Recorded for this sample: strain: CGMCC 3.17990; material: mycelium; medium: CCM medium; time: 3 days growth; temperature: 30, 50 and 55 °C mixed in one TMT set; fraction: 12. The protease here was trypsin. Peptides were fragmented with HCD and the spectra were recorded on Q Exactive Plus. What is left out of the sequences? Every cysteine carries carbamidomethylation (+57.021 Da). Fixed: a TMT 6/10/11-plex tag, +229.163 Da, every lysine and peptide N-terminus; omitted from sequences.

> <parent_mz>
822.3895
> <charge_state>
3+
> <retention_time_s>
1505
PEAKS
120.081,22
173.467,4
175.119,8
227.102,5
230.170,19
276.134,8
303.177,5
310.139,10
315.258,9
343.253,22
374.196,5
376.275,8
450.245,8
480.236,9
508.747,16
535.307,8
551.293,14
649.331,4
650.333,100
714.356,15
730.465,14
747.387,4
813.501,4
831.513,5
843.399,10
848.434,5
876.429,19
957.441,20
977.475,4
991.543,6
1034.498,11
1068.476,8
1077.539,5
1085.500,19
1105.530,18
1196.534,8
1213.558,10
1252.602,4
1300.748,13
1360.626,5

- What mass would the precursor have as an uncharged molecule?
  The value is 2464.147 Da, the product of (m/z − 1.00728) and 3.

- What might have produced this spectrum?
  GTFDPETGAFQQNEYTFQR, probability 99%

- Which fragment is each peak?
  imm. F = 120.081; y_1 = 175.119; int. PE = 227.102; cleaved tag = 230.170; int. FQ = 276.134; y_2 = 303.177; y_3 = 450.245; b_3 = 535.307; y_4 = 551.293; b_4 = 650.333; y_5 = 714.356; b_5 = 747.387; y_6 = 843.399; a_6 = 848.434; b_6 = 876.429; y_7 = 957.441; b_7 = 977.475; b_8 = 1034.498; y_8-NH3 = 1068.476; a_9 = 1077.539; y_8 = 1085.500; b_9 = 1105.530; y_9-NH3 = 1196.534; y_9 = 1213.558; b_10 = 1252.602; y_10 = 1360.626
Probably co-isolated: LPVICTPTGVK (2+, m/z 822.00): y_1 = 376.275; y_5 = 730.465; y_6 = 831.513; y_7 = 991.543; y_10 = 1300.748